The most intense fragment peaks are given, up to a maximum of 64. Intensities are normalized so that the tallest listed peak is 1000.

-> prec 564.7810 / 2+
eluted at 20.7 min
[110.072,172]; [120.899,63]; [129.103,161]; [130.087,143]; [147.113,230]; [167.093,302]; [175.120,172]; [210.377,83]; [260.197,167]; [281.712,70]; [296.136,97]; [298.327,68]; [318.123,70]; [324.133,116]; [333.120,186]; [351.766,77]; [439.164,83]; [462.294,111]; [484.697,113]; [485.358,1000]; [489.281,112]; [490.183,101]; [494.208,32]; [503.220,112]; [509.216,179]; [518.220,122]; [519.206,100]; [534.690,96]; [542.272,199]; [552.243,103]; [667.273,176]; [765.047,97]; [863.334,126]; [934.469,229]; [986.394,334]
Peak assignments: {"147.113": "y1", "260.197": "y2", "462.294": "y4", "934.469": "y8", "324.133": "b2", "439.164": "b3", "552.243": "b4", "667.273": "b5", "129.103": "y1-H2O", "130.087": "y1-NH3", "167.093": "a1", "296.136": "a2", "110.072": "imm H"}
Best match: [Carbamidomethyl]-HEDIDTTLK
Confidence: 0.55
Runners-up: H[Carbamidomethyl]EDIDTTLK - 0.35
These differ only in where the modification sits.

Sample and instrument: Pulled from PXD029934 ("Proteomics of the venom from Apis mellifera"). The biological material was derived from Apis mellifera. Sample conditions: material: crude venom. Proteins were cut into peptides with trypsin. The instrument used was Q Exactive HF-X.